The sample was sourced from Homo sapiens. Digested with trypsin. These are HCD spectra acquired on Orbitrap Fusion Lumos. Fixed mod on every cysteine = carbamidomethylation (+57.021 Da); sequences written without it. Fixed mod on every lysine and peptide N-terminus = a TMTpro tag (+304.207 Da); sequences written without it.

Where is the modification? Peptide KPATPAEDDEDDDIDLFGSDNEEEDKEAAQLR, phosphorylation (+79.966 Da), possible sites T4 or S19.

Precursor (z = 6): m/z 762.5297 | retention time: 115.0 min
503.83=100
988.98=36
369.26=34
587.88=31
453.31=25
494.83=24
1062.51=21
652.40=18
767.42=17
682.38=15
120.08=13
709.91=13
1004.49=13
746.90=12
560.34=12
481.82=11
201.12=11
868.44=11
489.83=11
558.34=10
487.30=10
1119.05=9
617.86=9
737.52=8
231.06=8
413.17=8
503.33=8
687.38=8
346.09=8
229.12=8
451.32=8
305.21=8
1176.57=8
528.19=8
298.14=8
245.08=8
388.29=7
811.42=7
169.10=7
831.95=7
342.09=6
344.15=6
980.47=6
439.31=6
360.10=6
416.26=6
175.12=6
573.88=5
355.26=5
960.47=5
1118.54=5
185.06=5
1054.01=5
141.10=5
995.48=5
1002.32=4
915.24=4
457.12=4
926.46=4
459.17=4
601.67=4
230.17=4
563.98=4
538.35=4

S19 is the modified position, so the peptide reads KPATPAEDDEDDDIDLFGS[+79.9663]DNEEEDKEAAQLR. The evidence from b4²⁺ at 503.83, b6²⁺ at 587.88 and b7²⁺ at 652.40 fits S19 and not T4.

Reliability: confident, 99%
Matched peaks: y1 (175.12) | y3 (416.26) | y4 (487.30) | y5 (558.34) | y6 (687.38) | y7²⁺ (560.34) | y8²⁺ (617.86) | y9²⁺ (682.38) | y10²⁺ (746.90) | y11²⁺ (811.42) | y12²⁺ (868.44) | b1 (737.52) | b1²⁺ (369.26) | b3²⁺ (453.31) | b4²⁺ (503.83) | b6²⁺ (587.88) | b7²⁺ (652.40) | b8²⁺ (709.91) | b9²⁺ (767.42) | b10²⁺ (831.95) | b13²⁺ (1004.49) | b15²⁺ (1118.54) | y14-H3PO4²⁺ (960.47) | y15-H3PO4²⁺ (988.98) | y16-H3PO4²⁺ (1062.51) | y17-H3PO4²⁺ (1119.05) | y18-H3PO4²⁺ (1176.57) | b4-H2O²⁺ (494.83) | b13-H2O²⁺ (995.48) | internal-PA-CO (141.10) | internal-PA (169.10) | internal-DI-CO (201.12) | internal-DI (229.12) | internal-DD (231.06) | internal-ED (245.08) | internal-PAE (298.14) | internal-EDD-H2O (342.09) | internal-DDI (344.15) | internal-DDD (346.09) | internal-EDD (360.10) | internal-PAED (413.17) | internal-DDDI (459.17) | internal-PAEDD (528.19) | F immonium (120.08) | intact tag (305.21)